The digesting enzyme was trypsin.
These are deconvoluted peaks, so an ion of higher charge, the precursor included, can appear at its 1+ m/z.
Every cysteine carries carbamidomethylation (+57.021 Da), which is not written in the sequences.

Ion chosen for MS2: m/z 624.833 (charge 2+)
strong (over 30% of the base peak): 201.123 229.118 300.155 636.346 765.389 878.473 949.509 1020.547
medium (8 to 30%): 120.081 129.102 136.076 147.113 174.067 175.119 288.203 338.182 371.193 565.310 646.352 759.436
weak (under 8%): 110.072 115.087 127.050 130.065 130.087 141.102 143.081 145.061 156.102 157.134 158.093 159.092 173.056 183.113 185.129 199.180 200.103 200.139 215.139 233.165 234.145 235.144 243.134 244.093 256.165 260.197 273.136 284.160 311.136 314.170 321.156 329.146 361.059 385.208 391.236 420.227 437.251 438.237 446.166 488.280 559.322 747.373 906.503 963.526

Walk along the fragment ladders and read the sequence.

A precursor at m/z 624.833 with charge 2+ means a neutral mass of 1247.651 Da.

y ladder from the C-terminus, baseline water + proton = 19.018:
y1 175.119: +156.101 = R
y2 338.182: +163.063 = Y
y3 437.251: +99.069 = V
y4 565.310: +128.059 = Q
y5 636.346: +71.036 = A
y6 765.389: +129.043 = E
y7 878.473: +113.084 = L/I
y8 949.509: +71.036 = A
y9 1020.547: +71.038 = A
The whole peptide (MH+) lies 228.11 above the last y ion, matching a gap, perhaps D + L/I, or E + V, or M + P

b series, read from the N-terminus, beginning at a proton (1.007):
b2 229.118: +228.111 = a gap, perhaps D + L/I, or E + V, or M + P
b3 300.155: +71.037 = A
b4 371.193: +71.038 = A

So far the sequence reads (228.111 Da)AALEAQVYR, with masses in place of the unread parts. L = Leu or Ile.

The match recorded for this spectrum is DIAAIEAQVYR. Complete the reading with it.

The gap of 228.111 is DI, calculated 228.111.
The peptide's calculated mass is 1247.651 Da.

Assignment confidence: very strong
Marked peaks:
y1	175.119
y2	338.182
y3	437.251
y4	565.310
y5	636.346
y6	765.389
y7	878.473
y8	949.509
y9	1020.547
b2	229.118
b3	300.155
b4	371.193
y1-NH3	158.093
y2-NH3	321.156
y3-NH3	420.227
y6-H2O	747.373
a2	201.123
internal AA-CO	115.087
internal AA	143.081
internal IA-CO	157.134
internal IA	185.129
internal AQ	200.103
internal IE-CO	215.139
internal IE	243.134
internal IAA	256.165
internal EAQ-H2O	311.136
internal AIE	314.170
internal EAQ	329.146
internal AAIE	385.208
Y immonium	136.076